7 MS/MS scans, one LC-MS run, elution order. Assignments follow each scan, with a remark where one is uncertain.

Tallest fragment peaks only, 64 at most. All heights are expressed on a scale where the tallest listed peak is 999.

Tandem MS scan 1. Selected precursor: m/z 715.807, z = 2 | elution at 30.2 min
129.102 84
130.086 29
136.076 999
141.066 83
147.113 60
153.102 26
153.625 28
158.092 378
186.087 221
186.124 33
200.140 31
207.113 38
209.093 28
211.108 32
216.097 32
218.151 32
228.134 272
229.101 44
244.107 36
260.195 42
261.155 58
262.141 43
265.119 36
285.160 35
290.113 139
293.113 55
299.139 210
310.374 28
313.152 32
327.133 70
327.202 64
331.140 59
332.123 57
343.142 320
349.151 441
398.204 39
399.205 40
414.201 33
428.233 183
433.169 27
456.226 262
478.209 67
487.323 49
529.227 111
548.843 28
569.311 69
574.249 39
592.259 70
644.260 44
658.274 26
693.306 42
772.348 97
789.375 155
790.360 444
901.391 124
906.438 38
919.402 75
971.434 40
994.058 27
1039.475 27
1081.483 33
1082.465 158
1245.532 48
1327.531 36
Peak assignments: 136.076 (imm. Y); 790.360 (y7); 349.151 (b3); 158.092 (a2); 186.087 (b2); 299.139 (int YY-CO); 1082.465 (y9); 901.391 (y8-H2O); 529.227 (int PTNTD); 772.348 (y7-H2O); 129.102 (y1-H2O); 919.402 (y8); 327.133 (int YY); 592.259 (y5); 147.113 (y1); 331.140 (b3-H2O); 332.123 (b3-NH3); 293.113 (int YE); 1245.532 (y10); 262.141 (y2); 693.306 (y6); 574.249 (y5-H2O); 265.119 (int YE-CO); 414.201 (int PTNT); 216.097 (int TN); 313.152 (int PTN); 130.086 (y1-NH3)
ID: NAYYEPTNTDN(+0.98)K [95%]
Calculated mass: 1429.5998 Da
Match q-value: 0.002
Neutral mass: 1429.599 Da

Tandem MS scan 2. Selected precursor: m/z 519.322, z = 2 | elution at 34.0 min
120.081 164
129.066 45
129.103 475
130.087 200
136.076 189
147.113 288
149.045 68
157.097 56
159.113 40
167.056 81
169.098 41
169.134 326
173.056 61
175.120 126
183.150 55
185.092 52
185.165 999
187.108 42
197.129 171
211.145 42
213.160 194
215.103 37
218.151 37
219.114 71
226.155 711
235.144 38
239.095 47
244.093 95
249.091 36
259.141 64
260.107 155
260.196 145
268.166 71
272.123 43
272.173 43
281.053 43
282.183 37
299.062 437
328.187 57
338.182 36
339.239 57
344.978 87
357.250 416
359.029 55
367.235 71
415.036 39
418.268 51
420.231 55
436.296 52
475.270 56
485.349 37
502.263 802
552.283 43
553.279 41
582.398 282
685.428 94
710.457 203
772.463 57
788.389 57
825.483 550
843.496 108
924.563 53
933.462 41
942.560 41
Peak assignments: 185.165 (a2); 825.483 (y8); 129.103 (y1-H2O); 357.250 (y3); 147.113 (y1); 582.398 (y5); 710.457 (y7); 130.087 (y1-NH3); 213.160 (b2); 260.196 (y2); 244.093 (int DGA); 339.239 (y3-H2O); 328.187 (b3); 272.123 (int VDG); 485.349 (y4)
ID: LVDGAPKPLK [99%]
Calculated mass: 1036.6281 Da
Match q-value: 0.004
Neutral mass: 1036.629 Da
Specificity: one end was not made by the enzyme

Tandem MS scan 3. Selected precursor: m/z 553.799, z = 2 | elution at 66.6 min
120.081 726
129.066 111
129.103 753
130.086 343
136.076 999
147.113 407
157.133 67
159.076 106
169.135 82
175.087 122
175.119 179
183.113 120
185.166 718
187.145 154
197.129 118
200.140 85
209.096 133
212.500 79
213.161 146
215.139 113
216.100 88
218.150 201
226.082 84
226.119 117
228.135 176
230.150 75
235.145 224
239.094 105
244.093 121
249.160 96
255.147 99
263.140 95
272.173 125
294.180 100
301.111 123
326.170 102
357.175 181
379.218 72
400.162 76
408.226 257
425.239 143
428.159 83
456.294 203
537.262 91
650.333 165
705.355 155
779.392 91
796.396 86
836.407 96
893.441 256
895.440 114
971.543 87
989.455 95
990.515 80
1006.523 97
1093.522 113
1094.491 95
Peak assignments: 129.103 (y1-H2O); 120.081 (imm. F); 185.166 (a2); 147.113 (y1); 130.086 (y1-NH3); 408.226 (y3); 893.441 (y7); 357.175 (int LNE); 213.161 (b2); 294.180 (y2); 1006.523 (y8); 537.262 (y4); 779.392 (y6)
ID: VLNELENFK with an M+1 precursor [99%]
Calculated mass: 1104.5815 Da
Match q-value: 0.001
Neutral mass: 1105.583 Da (M+1 peak)

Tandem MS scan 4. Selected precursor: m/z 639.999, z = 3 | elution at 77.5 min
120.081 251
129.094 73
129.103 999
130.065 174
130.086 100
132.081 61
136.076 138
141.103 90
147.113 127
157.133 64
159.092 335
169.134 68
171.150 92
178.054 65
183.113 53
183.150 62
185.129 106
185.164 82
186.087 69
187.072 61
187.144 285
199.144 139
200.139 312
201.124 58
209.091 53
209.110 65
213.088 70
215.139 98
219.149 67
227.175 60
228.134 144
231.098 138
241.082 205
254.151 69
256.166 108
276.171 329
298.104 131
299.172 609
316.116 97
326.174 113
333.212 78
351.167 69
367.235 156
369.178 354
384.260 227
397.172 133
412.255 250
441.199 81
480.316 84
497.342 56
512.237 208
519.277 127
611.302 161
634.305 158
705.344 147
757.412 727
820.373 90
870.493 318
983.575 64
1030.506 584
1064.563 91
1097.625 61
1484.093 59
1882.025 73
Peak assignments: 129.103 (y1-H2O); 1030.506 (y10); 120.081 (imm. F); 512.237 (int PLDAN(+0.98)); 241.082 (b2-H2O); 634.305 (y6); 705.344 (y7); 231.098 (a2); 397.172 (b4-H2O); 298.104 (b3-H2O); 147.113 (y1); 519.277 (y5); 326.174 (int PLD); 256.166 (int GVV); 130.086 (y1-NH3); 316.116 (b3); 820.373 (y8); 333.212 (y3)
ID: EEGVVVFKPLDAN(+0.98)GESVK [90%]
Calculated mass: 1916.9731 Da
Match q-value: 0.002
Neutral mass: 1916.975 Da

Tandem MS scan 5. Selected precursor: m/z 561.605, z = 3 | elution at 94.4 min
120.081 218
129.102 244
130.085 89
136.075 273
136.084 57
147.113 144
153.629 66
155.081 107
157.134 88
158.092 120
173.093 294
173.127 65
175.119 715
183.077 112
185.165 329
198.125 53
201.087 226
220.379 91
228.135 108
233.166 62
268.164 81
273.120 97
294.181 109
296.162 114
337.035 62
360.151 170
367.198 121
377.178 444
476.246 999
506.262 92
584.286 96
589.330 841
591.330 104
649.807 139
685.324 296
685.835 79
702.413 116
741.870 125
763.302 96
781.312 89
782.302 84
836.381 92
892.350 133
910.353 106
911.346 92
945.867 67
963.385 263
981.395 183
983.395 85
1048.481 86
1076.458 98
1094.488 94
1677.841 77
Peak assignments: 476.246 (y4); 589.330 (y5); 175.119 (y1); 377.178 (y3); 685.324 (y13²⁺); 173.093 (a2); 963.385 (b10-H2O); 201.087 (b2); 981.395 (b10); 360.151 (y3-NH3); 649.807 (y12²⁺); 892.350 (b9-H2O); 741.870 (y14²⁺); 367.198 (b4-H2O); 158.092 (y1-NH3); 702.413 (y6); 296.162 (b3-H2O); 183.077 (b2-H2O); 910.353 (b9); 1076.458 (b11-H2O); 273.120 (y2-NH3); 584.286 (y11²⁺); 763.302 (b8-H2O); 1094.488 (b11); 781.312 (b8)
ID: EALAMGADEAILVSDR plus a sodium ion in place of a proton (+21.982 Da), site not determined [90%]
Neutral mass: 1681.793 Da

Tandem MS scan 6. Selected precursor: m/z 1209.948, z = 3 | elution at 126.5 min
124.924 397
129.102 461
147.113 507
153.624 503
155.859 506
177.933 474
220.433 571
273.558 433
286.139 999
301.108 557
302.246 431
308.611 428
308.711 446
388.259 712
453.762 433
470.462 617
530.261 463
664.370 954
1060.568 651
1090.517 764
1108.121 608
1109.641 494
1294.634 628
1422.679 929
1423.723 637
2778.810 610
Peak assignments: 286.139 (b3); 664.370 (y5); 1422.679 (y12); 1090.517 (b10); 388.259 (y3); 1294.634 (y10); 147.113 (y1); 530.261 (b5); 129.102 (y1-H2O)
ID: VADMITSSERPVVYSGGGTIIAGAQEELMEFIQK with an M+1 precursor [60%]
Neutral mass: 3626.822 Da (M+1 peak)

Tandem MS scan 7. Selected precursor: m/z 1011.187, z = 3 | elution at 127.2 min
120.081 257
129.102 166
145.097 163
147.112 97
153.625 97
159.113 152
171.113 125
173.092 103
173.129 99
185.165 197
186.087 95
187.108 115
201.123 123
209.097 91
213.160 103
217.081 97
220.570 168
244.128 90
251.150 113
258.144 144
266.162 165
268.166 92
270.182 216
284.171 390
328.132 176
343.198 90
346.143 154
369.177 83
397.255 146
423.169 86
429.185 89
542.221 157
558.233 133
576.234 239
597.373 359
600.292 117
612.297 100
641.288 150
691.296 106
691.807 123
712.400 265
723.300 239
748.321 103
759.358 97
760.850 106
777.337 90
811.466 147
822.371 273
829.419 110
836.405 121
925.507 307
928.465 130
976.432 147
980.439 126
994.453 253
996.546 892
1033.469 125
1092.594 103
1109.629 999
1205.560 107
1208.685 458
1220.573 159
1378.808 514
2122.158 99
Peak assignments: 1109.629 (y10); 996.546 (y9); 1378.808 (y13); 1208.685 (y11); 284.171 (y2); 597.373 (y5); 925.507 (y8); 712.400 (y6); 120.081 (imm. F); 994.453 (b9); 723.300 (int PTM(+15.99)TEF); 576.234 (int PTM(+15.99)TE); 270.182 (int VGL); 185.165 (int LV-CO); 328.132 (int PTM(+15.99)-H2O); 129.102 (y1-H2O); 266.162 (y2-H2O); 145.097 (a2); 346.143 (int PTM(+15.99)); 811.466 (y7); 976.432 (b9-H2O); 397.255 (y3); 258.144 (int VGT); 171.113 (int GL); 1033.469 (b10-H2O); 201.123 (int TV); 251.150 (int LH); 1205.560 (b12-H2O); 213.160 (int LV); 1092.594 (y10-NH3); 173.092 (b2); 748.321 (b7); 173.129 (int TV-CO); 147.112 (y1); 217.081 (int DT); 186.087 (int AN)
ID: TAPTM(+15.99)TEFVGTAGGDTVGLVIANVDSLLHK with an M+1 precursor [85%]
Calculated mass: 3029.5380 Da
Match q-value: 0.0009
Neutral mass: 3030.539 Da (M+1 peak)

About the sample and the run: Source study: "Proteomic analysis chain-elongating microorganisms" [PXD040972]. Experimental condition: organism: Clostridium kluyveri-dominated enrichment culture; material: cell pellet; medium: mineral medium. Proteins were subjected to digestion with trypsin. How were the spectra acquired? On Q Exactive, using HCD.